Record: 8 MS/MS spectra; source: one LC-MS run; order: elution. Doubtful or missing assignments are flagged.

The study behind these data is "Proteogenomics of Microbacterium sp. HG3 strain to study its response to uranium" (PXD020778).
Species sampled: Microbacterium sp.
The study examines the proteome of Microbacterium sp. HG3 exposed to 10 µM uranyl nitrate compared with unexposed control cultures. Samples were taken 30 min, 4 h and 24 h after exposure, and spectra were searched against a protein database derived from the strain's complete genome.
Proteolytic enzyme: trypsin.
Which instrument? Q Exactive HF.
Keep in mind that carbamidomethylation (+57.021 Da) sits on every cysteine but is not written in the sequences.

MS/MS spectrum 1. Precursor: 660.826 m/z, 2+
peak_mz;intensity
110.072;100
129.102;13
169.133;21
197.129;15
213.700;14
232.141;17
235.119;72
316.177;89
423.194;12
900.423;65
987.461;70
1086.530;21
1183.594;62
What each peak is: y2 232.141, y8 900.423, y9 987.461, y10 1086.530, y11 1183.594, b2 235.119, b3-H2O 316.177, int PV-CO 169.133, int PV 197.129, immonium H 110.072
Best hit: HPVSPWGQAEGR (90%)

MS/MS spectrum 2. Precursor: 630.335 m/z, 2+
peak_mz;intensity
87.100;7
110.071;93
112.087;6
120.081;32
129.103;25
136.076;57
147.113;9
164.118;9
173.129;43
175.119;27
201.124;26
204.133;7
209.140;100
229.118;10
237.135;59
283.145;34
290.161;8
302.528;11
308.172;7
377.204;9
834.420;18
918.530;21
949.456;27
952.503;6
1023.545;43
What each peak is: y1 147.113, y3 377.204, y8 952.503, y9 1023.545, b2 237.135, b3 308.172, y1-H2O 129.103, b3-H2O 290.161, a2 209.140, int DI-CO 201.124, int DI 229.118, immonium H 110.071, immonium Y 136.076
Best hit: HVALYDIATEK (90%)

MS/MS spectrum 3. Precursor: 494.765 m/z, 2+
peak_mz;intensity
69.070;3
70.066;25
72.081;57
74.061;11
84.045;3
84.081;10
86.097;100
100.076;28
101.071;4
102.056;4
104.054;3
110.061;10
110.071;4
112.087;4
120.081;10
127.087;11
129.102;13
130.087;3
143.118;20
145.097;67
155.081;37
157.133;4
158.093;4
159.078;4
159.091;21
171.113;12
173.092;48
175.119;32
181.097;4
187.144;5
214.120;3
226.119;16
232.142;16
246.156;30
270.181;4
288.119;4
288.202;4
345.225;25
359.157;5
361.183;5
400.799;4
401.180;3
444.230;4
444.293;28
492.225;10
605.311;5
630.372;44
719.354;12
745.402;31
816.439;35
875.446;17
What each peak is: y1 175.119, y2 232.142, y3 345.225, y4 444.293, y5 630.372, y6 745.402, y7 816.439, b2 173.092, b4 359.157, y1-NH3 158.093, b2-H2O 155.081, b3-H2O 226.119, a2 145.097, int IG-CO 143.118, int IG 171.113, int VIG 270.181, int TAD 288.119, int DWV 401.180, immonium V 72.081, immonium T 74.061, immonium L/I 86.097, immonium R-NH3 112.087, immonium W 159.091
Best hit: ATADWVIGR (99%)

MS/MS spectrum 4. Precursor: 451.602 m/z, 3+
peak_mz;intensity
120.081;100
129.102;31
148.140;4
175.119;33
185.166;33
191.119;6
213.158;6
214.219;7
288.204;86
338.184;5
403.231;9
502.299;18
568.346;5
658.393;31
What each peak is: y1 175.119, y2 288.204, y3 403.231, y4 502.299, y6 658.393, b2 213.158, a2 185.166
Best hit: LVTGPAGVGVVDIR (90%)

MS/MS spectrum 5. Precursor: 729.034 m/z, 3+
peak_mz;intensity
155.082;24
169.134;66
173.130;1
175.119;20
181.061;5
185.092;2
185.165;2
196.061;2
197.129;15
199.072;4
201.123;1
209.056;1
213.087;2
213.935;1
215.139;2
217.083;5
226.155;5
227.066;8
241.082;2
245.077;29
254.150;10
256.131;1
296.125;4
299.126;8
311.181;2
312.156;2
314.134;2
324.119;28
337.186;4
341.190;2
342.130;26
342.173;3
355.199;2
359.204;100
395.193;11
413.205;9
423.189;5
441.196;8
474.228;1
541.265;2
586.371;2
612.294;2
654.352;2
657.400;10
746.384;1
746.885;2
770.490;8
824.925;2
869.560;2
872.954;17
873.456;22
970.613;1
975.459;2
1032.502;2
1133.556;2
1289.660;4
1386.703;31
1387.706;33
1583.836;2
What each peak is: y1 175.119, y3 359.204, y4 474.228, y14++ 746.384, y17++ 872.954, b2 245.077, b3 342.130, b4 441.196, y3-H2O 341.190, y9-NH3 975.459, b2-H2O 227.066, b3-H2O 324.119, b4-H2O 423.189, a2 217.083, a3 314.134, a4 413.205, int PG 155.082, int PV-CO 169.134, int VT-CO 173.130, int PS 185.092, int PV 197.129, int VT 201.123, int DP 213.087, int VPG 254.150, int DPV 312.156, int PGVT 355.199, int PGVTGE 541.265, y14++ isotope 746.885, y17++ isotope 873.456
Best hit: EDPVPGVTGELVSGAFRDPSR (90%)

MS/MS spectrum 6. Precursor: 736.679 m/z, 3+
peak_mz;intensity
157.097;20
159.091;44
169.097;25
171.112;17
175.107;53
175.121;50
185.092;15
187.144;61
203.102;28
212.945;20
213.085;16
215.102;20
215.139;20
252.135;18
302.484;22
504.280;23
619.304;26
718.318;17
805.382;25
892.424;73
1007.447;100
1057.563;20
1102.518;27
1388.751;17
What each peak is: y1 175.121, y4 504.280, y5 619.304, y6 805.382, y7 892.424, y8 1007.447, b2 215.102, b11 1102.518, int AV 171.112, immonium W 159.091
Best hit: VDVPHDGPVDAVDSWDELSR (90%)

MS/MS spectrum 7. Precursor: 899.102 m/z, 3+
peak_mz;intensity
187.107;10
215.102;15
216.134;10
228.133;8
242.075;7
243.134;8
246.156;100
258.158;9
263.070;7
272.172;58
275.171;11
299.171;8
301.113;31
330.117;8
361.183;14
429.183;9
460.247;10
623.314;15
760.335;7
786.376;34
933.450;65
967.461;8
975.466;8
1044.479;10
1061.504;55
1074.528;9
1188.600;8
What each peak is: y2 246.156, y3 361.183, y4 460.247, y5 623.314, y6 786.376, y7 933.450, y8 1061.504, b2 215.102, y8-NH3 1044.479, b4-H2O 429.183, a2 187.107, int SK 216.134, int VQ 228.133
Best hit: VDMTLSKPFQGSENVQFYYVDAR isolated at M+1 (65%); or VDMTLSKPFEGSENVQFYYVDAR (25%)
Different peptides fit this precursor.

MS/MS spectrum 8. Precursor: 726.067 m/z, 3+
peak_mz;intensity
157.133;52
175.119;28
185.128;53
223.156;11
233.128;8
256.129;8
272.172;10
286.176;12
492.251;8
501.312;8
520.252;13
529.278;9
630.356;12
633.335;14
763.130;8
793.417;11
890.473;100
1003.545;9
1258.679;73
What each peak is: y1 175.119, y4 501.312, y5 630.356, y6 793.417, y7 890.473, y11 1258.679, b2 185.128, b3 286.176, a2 157.133, int PSA 256.129, int PDAVH 520.252, int PDAVHI 633.335
Best hit: LATPDAVHIPSALPYELNVR (90%)